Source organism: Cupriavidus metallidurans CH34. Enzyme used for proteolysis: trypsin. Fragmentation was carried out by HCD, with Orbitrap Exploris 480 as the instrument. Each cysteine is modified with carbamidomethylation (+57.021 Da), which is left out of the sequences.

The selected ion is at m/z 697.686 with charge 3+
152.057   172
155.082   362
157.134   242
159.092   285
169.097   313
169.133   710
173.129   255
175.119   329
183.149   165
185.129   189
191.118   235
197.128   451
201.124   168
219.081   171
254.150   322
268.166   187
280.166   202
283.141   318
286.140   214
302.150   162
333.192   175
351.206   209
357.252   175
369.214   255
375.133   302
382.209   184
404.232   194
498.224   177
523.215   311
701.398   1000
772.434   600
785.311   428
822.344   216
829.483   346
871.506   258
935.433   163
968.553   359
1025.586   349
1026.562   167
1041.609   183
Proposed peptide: AFTQCDVIMGPVAPTVAWK 0.99
Monoisotopic mass: 2090.0329 Da
Bonds covered: 9 of 18
Protein: Glutamyl-tRNA(Gln) amidotransferase subunit A (gatA, Q1LSE1)
Position in protein: 406-424
Order not fixed by the main ion series: A1-V7, P14-V16, W18-K19
Peak assignments:
152.057   172 n/a
155.082   362 n/a
157.134   242 n/a
159.092   285 imm(W)
169.097   313 n/a
169.133   710 n/a
173.129   255 n/a
175.119   329 n/a
183.149   165 n/a
185.129   189 n/a
191.118   235 a2
197.128   451 n/a
201.124   168 n/a
219.081   171 n/a
254.150   322 internal-GPV
268.166   187 internal-PVA
280.166   202 n/a
283.141   318 n/a
286.140   214 n/a
302.150   162 b3-H2O
333.192   175 y2
351.206   209 y6(2+)
357.252   175 n/a
369.214   255 internal-VAPT
375.133   302 internal-CDV
382.209   184 n/a
404.232   194 y3
498.224   177 n/a
523.215   311 n/a
701.398   1000 y6
772.434   600 y7
785.311   428 n/a
822.344   216 b7
829.483   346 n/a
871.506   258 y8
935.433   163 b8
968.553   359 y9
1025.586   349 y10
1026.562   167 n/a
1041.609   183 n/a